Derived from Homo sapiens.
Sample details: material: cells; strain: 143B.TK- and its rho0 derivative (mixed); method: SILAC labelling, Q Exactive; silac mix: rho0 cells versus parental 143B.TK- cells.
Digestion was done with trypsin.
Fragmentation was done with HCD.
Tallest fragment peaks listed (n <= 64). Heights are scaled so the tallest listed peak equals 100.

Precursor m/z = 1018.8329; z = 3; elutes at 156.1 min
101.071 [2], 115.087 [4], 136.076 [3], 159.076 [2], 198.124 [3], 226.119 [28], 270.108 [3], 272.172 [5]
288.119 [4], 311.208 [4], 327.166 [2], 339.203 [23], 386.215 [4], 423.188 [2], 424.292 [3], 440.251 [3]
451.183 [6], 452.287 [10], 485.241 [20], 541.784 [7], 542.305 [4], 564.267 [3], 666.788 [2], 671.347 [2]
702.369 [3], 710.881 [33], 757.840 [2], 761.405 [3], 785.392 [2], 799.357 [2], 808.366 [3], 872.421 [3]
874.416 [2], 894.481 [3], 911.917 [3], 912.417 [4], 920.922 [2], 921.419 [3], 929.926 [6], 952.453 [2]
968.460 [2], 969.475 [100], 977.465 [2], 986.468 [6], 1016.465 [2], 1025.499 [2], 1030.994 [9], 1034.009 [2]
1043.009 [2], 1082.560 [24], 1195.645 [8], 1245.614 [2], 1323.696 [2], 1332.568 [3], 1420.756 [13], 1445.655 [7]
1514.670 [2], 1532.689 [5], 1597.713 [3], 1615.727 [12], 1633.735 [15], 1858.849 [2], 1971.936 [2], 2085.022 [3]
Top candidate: ASEYITDVHSNDLSTPQILPSNEGVNPR as its M+1 isotope
Conf.: good
Next best: none in contention
Monoisotopic mass: 3052.4738 Da; Backbone bonds with an ion: 19 of 27; Neutral mass: 3053.477 Da (M+1 peak); Order not fixed by the main ion series: A1-S2, T6-H9, S10-D12, G24-V25, P27-R28
What each peak is: 101.071 imm Q, 136.076 imm Y, 159.076 b2, 198.124 int. PQ-CO, 226.119 int. PQ, 270.108 b3-H2O, 272.172 y2, 288.119 b3, 327.166 int. TPQ, 339.203 int. PQI, 386.215 y3, 423.188 a4, 440.251 int. TPQI, 451.183 b4, 452.287 int. PQIL, 485.241 y9++, 541.784 y10++, 542.305 y5, 564.267 b5, 666.788 b12++, 671.347 y6, 702.369 y13-NH3++, 710.881 y13++, 757.840 b14-H2O++, 761.405 y14++, 785.392 y7, 808.366 b15-H2O++, 872.421 y8, 920.922 b17-H2O++, 921.419 b17-NH3++, 929.926 b17++, 952.453 y9-NH3, 969.475 y9, 977.465 b18-H2O++, 986.468 b18++, 1016.465 b9, 1034.009 b19-H2O++, 1043.009 b19++, 1082.560 y10, 1195.645 y11, 1245.614 y23++, 1323.696 y12, 1332.568 b12, 1420.756 y13, 1445.655 b13, 1514.670 b14-H2O, 1532.689 b14, 1615.727 b15-H2O, 1633.735 b15, 1858.849 b17, 1971.936 b18, 2085.022 b19